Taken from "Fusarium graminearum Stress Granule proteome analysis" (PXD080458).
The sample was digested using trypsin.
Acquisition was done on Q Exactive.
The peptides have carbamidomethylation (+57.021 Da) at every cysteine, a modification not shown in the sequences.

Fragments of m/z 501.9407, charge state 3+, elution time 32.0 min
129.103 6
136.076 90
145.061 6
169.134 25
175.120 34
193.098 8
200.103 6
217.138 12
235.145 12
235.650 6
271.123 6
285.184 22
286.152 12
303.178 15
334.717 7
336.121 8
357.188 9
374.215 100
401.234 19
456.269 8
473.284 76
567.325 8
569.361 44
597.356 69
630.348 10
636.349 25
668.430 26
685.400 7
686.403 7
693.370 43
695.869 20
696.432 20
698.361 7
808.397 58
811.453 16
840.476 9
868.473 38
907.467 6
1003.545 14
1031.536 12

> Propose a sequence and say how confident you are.
- LMRPVVN(deam)GYVAQR (99%)

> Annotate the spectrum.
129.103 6 n/a
136.076 90 Y immonium
145.061 6 n/a
169.134 25 n/a
175.120 34 y1
193.098 8 n/a
200.103 6 internal AQ
217.138 12 a2
235.145 12 n/a
235.650 6 n/a
271.123 6 n/a
285.184 22 n/a
286.152 12 y2-NH3
303.178 15 y2
334.717 7 n/a
336.121 8 internal N(deam)GY
357.188 9 y3-NH3
374.215 100 y3
401.234 19 b3
456.269 8 n/a
473.284 76 y4
567.325 8 n/a
569.361 44 a5
597.356 69 b5
630.348 10 y11^2
636.349 25 y5
668.430 26 n/a
685.400 7 n/a
686.403 7 n/a
693.370 43 y6
695.869 20 y12^2
696.432 20 n/a
698.361 7 n/a
808.397 58 y7
811.453 16 b7
840.476 9 a8
868.473 38 b8
907.467 6 y8
1003.545 14 a9
1031.536 12 b9

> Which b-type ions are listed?
b3, b5, b7, b8 and b9.